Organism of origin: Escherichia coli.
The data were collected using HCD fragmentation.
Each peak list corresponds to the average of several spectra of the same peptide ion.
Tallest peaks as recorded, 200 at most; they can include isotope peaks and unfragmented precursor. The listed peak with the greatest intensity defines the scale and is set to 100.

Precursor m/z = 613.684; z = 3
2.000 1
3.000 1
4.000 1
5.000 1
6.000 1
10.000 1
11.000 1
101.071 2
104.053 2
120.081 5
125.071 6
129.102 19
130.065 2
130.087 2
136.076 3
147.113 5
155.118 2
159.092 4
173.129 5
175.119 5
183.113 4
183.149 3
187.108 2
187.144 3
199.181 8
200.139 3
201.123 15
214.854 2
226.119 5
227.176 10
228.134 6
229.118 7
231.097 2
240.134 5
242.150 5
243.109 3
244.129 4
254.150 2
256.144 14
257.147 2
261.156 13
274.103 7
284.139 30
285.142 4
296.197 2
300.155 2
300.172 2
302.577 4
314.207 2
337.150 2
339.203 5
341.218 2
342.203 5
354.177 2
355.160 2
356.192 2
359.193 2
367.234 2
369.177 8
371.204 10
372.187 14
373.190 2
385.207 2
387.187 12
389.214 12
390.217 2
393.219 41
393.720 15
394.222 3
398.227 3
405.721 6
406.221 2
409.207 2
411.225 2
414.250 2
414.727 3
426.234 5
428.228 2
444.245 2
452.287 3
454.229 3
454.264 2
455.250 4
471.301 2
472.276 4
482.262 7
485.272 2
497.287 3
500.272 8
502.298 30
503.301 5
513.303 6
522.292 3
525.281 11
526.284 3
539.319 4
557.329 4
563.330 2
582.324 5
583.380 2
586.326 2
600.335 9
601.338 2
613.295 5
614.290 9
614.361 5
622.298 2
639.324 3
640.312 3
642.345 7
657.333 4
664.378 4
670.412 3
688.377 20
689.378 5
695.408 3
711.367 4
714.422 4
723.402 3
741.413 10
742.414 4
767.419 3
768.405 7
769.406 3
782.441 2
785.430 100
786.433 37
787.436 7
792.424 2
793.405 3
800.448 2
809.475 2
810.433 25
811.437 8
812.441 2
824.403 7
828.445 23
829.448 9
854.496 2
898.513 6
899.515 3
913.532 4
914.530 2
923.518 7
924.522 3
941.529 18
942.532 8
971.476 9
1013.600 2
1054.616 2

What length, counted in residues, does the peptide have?
16 residues.

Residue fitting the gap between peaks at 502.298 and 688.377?
Subtraction gives 186.079, which matches the residue mass of tryptophan (W) (186.079).

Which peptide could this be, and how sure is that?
{"DLKLDGVSLLPWLQNK": "near certain, 99%"}

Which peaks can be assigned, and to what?
Imm-Q = 101.071 | y1-H2O = 129.102 | y1-NH3 = 130.087 | y1 = 147.113 | Imm-W = 159.092 | int VS = 187.108 | int LL-CO = 199.181 | a2 = 201.123 | int LL = 227.176 | b2 = 229.118 | int LQ = 242.150 | int QN = 243.109 | y2-NH3 = 244.129 | int PW-CO = 256.144 | int PW-CO 13C = 257.147 | y2 = 261.156 | int PW = 284.139 | int PW 13C = 285.142 | int SLL-H2O = 296.197 | int WL = 300.172 | int SLL = 314.207 | b3-H2O = 339.203 | int LQN = 356.192 | y3-H2O = 371.204 | y3-NH3 = 372.187 | y3-NH3 13C = 373.190 | int LDGV = 385.207 | y3 = 389.214 | y3 13C = 390.217 | y6²⁺ = 393.219 | y6²⁺ 13C = 393.720 | y6²⁺ 13C2 = 394.222 | b8-H2O²⁺ = 405.721 | b8-H2O²⁺ 13C = 406.221 | b8²⁺ = 414.727 | int WLQ = 428.228 | b4-H2O = 452.287 | y4-NH3 = 485.272 | y4 = 502.298 | y4 13C = 503.301 | int PWLQ = 525.281 | int PWLQ 13C = 526.284 | int PWLQN = 639.324 | b6 = 642.345 | y5 = 688.377 | y5 13C = 689.378 | b7-H2O = 723.402 | b7 = 741.413 | b7 13C = 742.414 | y6-NH3 = 768.405 | y6-NH3 13C = 769.406 | y6 = 785.430 | y6 13C = 786.433 | y6 13C2 = 787.436 | a8 = 800.448 | b8-H2O = 810.433 | b8-H2O 13C = 811.437 | b8-H2O 13C2 = 812.441 | b8 = 828.445 | b8 13C = 829.448 | y7 = 898.513 | y7 13C = 899.515 | a9 = 913.532 | a9 13C = 914.530 | b9-H2O = 923.518 | b9-H2O 13C = 924.522 | b9 = 941.529 | b9 13C = 942.532 | b10 = 1054.616